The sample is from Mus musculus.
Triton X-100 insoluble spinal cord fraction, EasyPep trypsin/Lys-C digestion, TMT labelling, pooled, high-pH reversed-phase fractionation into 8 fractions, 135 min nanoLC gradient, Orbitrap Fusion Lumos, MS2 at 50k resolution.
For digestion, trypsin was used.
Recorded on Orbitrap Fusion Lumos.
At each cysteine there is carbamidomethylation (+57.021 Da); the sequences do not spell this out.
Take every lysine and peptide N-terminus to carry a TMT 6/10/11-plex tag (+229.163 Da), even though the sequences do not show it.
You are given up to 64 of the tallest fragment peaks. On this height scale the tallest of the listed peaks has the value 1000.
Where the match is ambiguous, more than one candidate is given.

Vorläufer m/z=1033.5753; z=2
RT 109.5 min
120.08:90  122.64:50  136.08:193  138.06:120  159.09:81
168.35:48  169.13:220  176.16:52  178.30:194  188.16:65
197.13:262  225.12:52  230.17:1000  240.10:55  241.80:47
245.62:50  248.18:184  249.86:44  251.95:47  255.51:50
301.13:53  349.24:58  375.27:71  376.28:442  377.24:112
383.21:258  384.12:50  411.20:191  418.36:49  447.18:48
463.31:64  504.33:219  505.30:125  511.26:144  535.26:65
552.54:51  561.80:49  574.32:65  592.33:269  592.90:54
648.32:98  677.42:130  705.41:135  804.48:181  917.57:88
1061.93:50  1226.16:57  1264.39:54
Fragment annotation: 230.17 intact tag | 376.28 y1 | 592.33 b3 | 504.33 y2 | 804.48 b5 | 705.41 b4 | 677.42 a4 | 505.30 b2 | 377.24 b1 | 120.08 imm F | 917.57 b6 | 574.32 b3-H2O | 349.24 a1
Best match: FQSIVIGCALEDQK
How sure: 0.99
PTMs: only the fixed ones; Elemental formula: C86[13C]8H154N20[15N]2O27S; Precursor error: +3.7 ppm; Share of listed intensity explained: 48%; From protein: BAG family molecular chaperone regulator 2 (Bag2, Q91YN9); Residues: 155-168; Stretches of unproven order: G7-D12